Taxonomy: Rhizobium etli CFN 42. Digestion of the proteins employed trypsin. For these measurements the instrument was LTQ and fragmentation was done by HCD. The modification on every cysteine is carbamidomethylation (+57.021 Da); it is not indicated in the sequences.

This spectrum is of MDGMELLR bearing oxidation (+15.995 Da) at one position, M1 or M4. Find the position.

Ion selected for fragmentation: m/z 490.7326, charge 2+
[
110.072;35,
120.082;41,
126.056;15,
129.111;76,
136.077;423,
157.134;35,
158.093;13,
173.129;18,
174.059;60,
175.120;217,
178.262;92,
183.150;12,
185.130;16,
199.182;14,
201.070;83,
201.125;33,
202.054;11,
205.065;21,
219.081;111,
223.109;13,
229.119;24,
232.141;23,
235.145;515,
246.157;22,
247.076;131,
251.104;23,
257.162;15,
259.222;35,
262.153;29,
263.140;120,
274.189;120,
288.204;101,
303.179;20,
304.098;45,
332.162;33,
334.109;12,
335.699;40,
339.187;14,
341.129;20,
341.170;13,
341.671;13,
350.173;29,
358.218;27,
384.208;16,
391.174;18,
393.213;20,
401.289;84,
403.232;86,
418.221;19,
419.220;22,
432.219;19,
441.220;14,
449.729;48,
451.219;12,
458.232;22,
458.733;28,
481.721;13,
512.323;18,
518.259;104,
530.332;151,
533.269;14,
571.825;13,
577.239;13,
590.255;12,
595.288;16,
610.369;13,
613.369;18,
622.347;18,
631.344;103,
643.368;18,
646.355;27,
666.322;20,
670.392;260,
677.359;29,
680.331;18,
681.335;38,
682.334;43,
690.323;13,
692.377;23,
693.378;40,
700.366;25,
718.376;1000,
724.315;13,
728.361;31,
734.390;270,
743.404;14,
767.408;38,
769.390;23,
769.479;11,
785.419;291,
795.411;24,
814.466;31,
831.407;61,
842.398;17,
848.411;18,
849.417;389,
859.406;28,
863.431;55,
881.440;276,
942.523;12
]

The site that agrees with b2 at 247.076, y6 at 734.390 and y7 at 849.417 is M4 and not M1. Result: site M4, MDGM[Oxidation]ELLR.

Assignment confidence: high
Annotated peaks: {"y1": 175.12, "y2": 288.20, "y3": 401.29, "y4": 530.33, "y5++": 339.19, "y6": 734.39, "y7": 849.42, "b2": 247.08, "b3": 304.10, "y1-NH3": 158.09, "y4-H2O": 512.32, "y5-CH4SO": 613.37, "y6-CH4SO": 670.39, "y7-CH4SO": 785.42, "y7-H2O": 831.41, "a2": 219.08, "parent-CH4SO++": 458.73, "internal GM[Oxidation]E": 334.11}
Probable second peptide in the scan: VYSLDEVR, 2+, precursor 490.76. Ions: b2 263.14, y2 274.19, b3 350.17, y3 403.23, y4 518.26, y5 631.34, y6 718.38, y7 881.44